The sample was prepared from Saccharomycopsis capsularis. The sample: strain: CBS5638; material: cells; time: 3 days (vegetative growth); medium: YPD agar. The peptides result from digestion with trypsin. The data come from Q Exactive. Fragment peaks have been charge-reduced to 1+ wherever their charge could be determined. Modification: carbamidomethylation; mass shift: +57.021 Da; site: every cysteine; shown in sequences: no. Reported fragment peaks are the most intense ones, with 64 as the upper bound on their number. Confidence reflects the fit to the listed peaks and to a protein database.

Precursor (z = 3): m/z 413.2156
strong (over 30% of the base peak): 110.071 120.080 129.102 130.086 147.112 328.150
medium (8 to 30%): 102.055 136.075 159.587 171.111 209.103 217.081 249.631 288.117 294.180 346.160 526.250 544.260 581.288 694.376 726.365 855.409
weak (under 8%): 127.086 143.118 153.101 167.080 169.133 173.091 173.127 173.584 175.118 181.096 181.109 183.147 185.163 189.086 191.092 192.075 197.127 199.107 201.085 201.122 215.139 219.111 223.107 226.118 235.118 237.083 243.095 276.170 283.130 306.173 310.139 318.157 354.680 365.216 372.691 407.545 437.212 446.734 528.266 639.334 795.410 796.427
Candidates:
- HAHPTLSEAFK, high, 99%
PTMs: none | Chemical formula: C56H84N16O16 | Calculated monoisotopic mass: 1236.6251 Da | Mass error: -0.1 ppm | Matched intensity: 84% | Bond coverage: 8 of 10 | Peptide ends: one end was not made by the enzyme | Stretches of unproven order: H1-A2, P4-T5
Fragment ions: 102.055 imm(E) | 110.071 imm(H) | 120.080 imm(F) | 129.102 y1-H2O | 130.086 y1-NH3 | 147.112 y1 | 171.111 PT-CO internal | 173.091 EA-CO internal | 173.127 LS-CO internal | 173.584 b3++ | 181.096 PT-H2O internal | 181.109 a2 | 189.086 SE-CO internal | 191.092 b2-H2O | 197.127 TL-H2O internal | 199.107 PT internal | 201.085 EA internal | 201.122 LS internal | 209.103 b2 | 215.139 TL internal | 217.081 SE internal | 219.111 AF internal | 235.118 HP internal | 276.170 y2-H2O | 288.117 SEA internal | 294.180 y2 | 328.150 b3-H2O | 346.160 b3 | 365.216 y3 | 372.691 b7++ | 437.212 b8++ | 446.734 y8++ | 526.250 b5-H2O | 528.266 PTLSE internal | 544.260 b5 | 581.288 y5 | 639.334 b6-H2O | 694.376 y6 | 726.365 b7-H2O | 855.409 b8-H2O